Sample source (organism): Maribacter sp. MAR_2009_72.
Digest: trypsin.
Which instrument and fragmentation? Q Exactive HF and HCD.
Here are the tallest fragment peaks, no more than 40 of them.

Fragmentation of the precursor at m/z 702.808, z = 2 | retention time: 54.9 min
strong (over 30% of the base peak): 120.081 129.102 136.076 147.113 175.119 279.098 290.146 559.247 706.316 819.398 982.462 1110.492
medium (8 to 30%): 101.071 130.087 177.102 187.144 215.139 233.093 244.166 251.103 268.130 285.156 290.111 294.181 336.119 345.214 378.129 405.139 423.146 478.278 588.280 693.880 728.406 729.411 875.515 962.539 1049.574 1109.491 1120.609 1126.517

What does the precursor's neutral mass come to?
It comes to 1403.601 Da, via (m/z − 1.00728) × 2.

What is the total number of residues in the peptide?
The peptide is 12 residues long.

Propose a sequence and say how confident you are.
YDGSYIFPGDDR
Probability: 99%

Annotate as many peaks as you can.
120.081 [imm F]; 136.076 [imm Y]; 175.119 [y1]; 251.103 [a2]; 279.098 [b2]; 290.146 [y2]; 336.119 [b3]; 405.139 [b4-18]; 559.247 [y5]; 706.316 [y6]; 819.398 [y7]; 982.462 [y8]; 1109.491 [y10-17]; 1126.517 [y10]

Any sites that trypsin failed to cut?
Zero missed sites.

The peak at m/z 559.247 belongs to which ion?
m/z 559.247 = y5; the last 5 residues (PGDDR), charge 1+.

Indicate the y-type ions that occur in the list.
y1, y2, y5, y6, y7, y8 and y10.